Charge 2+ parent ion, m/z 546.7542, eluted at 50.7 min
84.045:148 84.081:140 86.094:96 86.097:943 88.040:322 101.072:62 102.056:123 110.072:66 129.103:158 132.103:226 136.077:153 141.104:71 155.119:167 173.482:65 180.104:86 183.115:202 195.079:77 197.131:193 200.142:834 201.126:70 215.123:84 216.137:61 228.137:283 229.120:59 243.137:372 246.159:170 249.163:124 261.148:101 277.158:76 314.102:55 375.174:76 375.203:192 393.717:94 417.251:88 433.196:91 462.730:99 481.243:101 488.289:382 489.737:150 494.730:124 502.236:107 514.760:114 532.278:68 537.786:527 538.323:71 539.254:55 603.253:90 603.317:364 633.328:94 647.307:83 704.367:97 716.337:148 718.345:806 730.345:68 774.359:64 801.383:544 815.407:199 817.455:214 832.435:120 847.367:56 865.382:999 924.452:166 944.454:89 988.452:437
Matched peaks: y2 = 246.16; y3 = 375.20; y4 = 488.29; y5 = 603.32; y6 = 718.35; y7 = 865.38; y7^2 = 433.20; y8^2 = 489.74; b2 = 228.14; b3 = 375.17; b7 = 847.37; b8^2 = 502.24; y7-CH4SO = 801.38; a2 = 200.14; parent-CH4SO^2 = 514.76; int DI-CO = 201.13; int DI = 229.12; int IE = 243.14; imm E-H2O = 84.05; imm L/I = 86.10; imm D = 88.04; imm E = 102.06
Shortlist:
1. NLM(+15.99)DDIERA [99%]
Modifications: oxidation on M3
Molecular formula: C43H73N13O18S
Monoisotopic mass: 1091.4917 Da
Precursor error: +1.9 ppm
Explained intensity: 57%
From protein: T-complex protein 1 subunit theta (CCT8, P50990)
Protein's organism: Homo sapiens
Observed mass: 1091.494 Da

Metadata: The biological source of the sample is Homo sapiens. Experimental condition: run type: fraction series; strain: SK-N-MC expressing HLA-A*02:01; material: cells; health: Ewing sarcoma; treatment: interferon gamma; dose: 100 IU/mL; time: 24 h; extract: HLA class I peptides (bb7.2 immunoprecipitation); fraction: 1. These peptides were analyzed without prior protease digestion. The fragmentation method was HCD, and the measurements were made on Orbitrap Fusion.